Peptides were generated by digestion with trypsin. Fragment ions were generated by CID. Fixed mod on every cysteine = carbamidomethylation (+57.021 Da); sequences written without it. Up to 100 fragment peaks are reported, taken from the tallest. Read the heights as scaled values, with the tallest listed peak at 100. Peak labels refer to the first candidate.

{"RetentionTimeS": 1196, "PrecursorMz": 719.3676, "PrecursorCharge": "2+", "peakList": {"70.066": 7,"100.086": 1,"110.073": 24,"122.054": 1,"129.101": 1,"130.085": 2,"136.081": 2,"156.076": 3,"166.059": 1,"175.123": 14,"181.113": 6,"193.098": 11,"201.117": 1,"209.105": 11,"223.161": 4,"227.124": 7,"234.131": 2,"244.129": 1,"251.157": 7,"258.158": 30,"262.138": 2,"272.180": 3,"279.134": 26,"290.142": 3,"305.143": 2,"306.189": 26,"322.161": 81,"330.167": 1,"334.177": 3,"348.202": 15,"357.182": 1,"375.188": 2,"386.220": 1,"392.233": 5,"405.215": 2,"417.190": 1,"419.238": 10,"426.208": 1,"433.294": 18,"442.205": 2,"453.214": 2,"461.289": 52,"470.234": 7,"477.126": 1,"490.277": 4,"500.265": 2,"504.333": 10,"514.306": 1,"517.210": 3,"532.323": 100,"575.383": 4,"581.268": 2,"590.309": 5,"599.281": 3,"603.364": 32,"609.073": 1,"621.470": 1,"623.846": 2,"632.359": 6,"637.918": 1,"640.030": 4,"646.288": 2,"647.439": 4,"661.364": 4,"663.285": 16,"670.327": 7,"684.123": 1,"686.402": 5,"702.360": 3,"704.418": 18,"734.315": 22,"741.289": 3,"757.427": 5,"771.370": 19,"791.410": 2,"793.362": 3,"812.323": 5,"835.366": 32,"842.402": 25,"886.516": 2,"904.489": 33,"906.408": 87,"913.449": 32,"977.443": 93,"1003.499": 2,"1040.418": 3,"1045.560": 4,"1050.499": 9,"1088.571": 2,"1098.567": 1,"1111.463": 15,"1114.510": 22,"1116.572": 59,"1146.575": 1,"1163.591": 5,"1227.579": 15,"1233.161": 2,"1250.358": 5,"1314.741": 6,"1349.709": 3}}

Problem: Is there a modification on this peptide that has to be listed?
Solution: Yep: oxidation on M12.

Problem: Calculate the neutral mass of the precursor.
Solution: Subtract 1.00728 from the m/z and multiply the result by 2: 1436.721 Da.

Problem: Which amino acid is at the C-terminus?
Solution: R = arginine.

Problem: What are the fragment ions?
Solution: y(1) +R = 175.123, y(2) +M(ox) = 322.161, y(5) +EPD = 663.285, y(6) +A = 734.315, y(7) +T = 835.366, y(8) +A = 906.408, y(9) +A = 977.443, y(10) +H = 1114.510, y(11) +L = 1227.579, b(4) = 461.289, b(5) +A = 532.323, b(6) +A = 603.364, b(7) +T = 704.418, b(9) +AE = 904.489, b(11) +PD = 1116.572, y(2)-CH4SO = 258.158, y(4)-NH3 = 517.210, y(5)-CH4SO = 599.281, y(7)-CH4SO = 771.370, y(8)-CH4SO = 842.402, y(10)-CH4SO = 1050.499, y(11)-CH4SO = 1163.591, b(5)-H2O = 514.306, b(7)-H2O = 686.402, b(8)-H2O = 757.427, b(11)-H2O = 1098.567, a(4) = 433.294, a(5) = 504.333, int. HA = 209.105, int. AAT = 244.129, int. PLH = 348.202, int. PLHAA = 490.277, imm(P) = 70.066, imm(H) = 110.073

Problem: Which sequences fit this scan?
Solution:
#1 LPLHAATAEPDM(ox)R - secure

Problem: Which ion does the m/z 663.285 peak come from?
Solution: Assignment for m/z 663.285: y(5), i.e. the last 5 residues (EPDMR), charge 1+.

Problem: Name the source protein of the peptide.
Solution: Ankyrin repeat domain-containing protein 55 (ANKRD55, Q3KP44), residues 129 to 141.